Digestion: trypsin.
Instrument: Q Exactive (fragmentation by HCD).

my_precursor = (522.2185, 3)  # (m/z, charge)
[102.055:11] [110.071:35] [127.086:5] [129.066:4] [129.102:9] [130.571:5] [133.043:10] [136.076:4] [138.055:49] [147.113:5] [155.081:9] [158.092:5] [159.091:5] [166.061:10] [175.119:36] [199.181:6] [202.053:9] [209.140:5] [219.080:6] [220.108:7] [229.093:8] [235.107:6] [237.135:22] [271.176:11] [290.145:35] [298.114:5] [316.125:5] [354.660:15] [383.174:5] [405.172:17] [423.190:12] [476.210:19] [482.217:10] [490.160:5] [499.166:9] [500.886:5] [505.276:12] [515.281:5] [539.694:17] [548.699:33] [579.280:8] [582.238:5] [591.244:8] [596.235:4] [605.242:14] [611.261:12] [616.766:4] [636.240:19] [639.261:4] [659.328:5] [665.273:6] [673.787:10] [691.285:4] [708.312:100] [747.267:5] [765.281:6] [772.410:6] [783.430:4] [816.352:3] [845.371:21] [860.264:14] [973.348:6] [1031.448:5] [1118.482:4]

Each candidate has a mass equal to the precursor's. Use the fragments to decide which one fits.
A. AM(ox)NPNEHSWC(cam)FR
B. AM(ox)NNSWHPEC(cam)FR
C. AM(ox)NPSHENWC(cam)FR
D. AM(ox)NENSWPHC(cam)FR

B. Matched ions (b and y): 5 for A, 12 for B, 5 for C and 5 for D.

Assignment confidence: confident
Labelled peaks:
* 102.06 = imm E
* 110.07 = imm H
* 133.04 = imm C(cam)
* 155.08 = b2-CH4SO
* 158.09 = y1-NH3
* 159.09 = imm W
* 175.12 = y1
* 219.08 = b2
* 298.11 = int. NNS-H2O
* 316.13 = int. NNS
* 354.66 = y5²⁺
* 423.19 = y6²⁺
* 482.22 = y3
* 500.89 = precursor-CH4SO³⁺
* 611.26 = y4
* 616.77 = y9²⁺
* 665.27 = y10-NH3²⁺
* 673.79 = y10²⁺
* 691.29 = y5-NH3
* 708.31 = y5
* 845.37 = y6
* 1031.45 = y7
* 1118.48 = y8
Probable second peptide in the scan: VHTEC(cam)C(cam)HGDLLEC(cam)ADDR (4+, m/z 522.47): b2 237.14, y2 290.15, y3 405.17, y4 476.21, y5 636.24, y6 765.28